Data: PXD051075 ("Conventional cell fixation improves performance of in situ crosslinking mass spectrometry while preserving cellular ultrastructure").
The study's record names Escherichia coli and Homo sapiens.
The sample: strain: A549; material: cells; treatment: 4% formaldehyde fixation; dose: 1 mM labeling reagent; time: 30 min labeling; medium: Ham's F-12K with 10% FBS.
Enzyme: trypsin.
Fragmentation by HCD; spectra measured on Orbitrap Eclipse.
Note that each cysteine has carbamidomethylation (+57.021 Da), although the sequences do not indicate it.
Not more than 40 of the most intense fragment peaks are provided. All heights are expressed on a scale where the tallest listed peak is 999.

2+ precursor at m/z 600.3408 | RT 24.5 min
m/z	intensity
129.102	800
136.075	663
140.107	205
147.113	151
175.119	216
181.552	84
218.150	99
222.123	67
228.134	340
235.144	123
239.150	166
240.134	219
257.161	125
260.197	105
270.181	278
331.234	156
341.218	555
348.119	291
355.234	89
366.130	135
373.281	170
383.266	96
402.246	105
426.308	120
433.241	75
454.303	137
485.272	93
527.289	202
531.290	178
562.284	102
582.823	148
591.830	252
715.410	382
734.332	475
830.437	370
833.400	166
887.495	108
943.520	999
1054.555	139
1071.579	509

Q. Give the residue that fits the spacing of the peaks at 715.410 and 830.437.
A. The residue mass of aspartate (D) is 115.027, which matches the gap of 115.027.

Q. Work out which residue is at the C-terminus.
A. Arginine (R)

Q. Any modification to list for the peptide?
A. Yes. To report: propionylation on K5.

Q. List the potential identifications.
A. KQLDK[+56.0262]EQVR
Assignment confidence: 0.90

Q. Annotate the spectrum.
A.
175.119 → y1
228.134 → internal QV
239.150 → b2-H2O
240.134 → b2-NH3
257.161 → b2
402.246 → y3
485.272 → b4
527.289 → y8-H2O++
531.290 → y4
591.830 → prec-NH3++
715.410 → y5
830.437 → y6
943.520 → y7
1054.555 → y8-NH3
1071.579 → y8

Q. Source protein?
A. Ribosomal L1 domain-containing protein 1 (RSL1D1, O76021, Homo sapiens), residues 29 to 37.

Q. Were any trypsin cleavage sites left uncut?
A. 1 skipped, after K1.